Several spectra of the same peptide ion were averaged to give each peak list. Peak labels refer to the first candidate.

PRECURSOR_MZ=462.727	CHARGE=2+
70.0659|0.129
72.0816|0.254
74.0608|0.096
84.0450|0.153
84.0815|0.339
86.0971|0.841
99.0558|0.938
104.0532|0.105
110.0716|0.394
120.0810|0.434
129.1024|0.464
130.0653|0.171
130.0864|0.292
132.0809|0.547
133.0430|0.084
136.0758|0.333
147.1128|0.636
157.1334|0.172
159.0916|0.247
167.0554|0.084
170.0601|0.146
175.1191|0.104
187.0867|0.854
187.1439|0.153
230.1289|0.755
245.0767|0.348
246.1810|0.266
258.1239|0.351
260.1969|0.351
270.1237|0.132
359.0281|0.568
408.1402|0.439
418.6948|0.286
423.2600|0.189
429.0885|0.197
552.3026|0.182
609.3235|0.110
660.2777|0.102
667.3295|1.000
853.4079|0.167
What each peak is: y1 = 147.11 | y2 = 260.20 | y3 = 423.26 | y4 = 552.30 | y5 = 667.33 | y6 = 853.41 | b2 = 258.12 | y1-H2O = 129.10 | y1-NH3 = 130.09 | y6-NH3^2 = 418.69 | a2 = 230.13 | int DE = 245.08 | int DEY = 408.14 | E-H2O immonium = 84.05 | K-NH3 immonium = 84.08 | L/I immonium = 86.10 | Y immonium = 136.08 | W immonium = 159.09
ID: AWDEYLK (prob. 99%)
Modifications: none
Elemental formula: C44H61N9O13
Backbone bonds with an ion: 6 of 6
Source protein: Putative oxidoreductase YgfK (ygfK, Q46811)
Residues: 118-124
Order not shown by the fragments: none

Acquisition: The sample analysed here came from Escherichia coli. For these spectra the fragmentation method was HCD.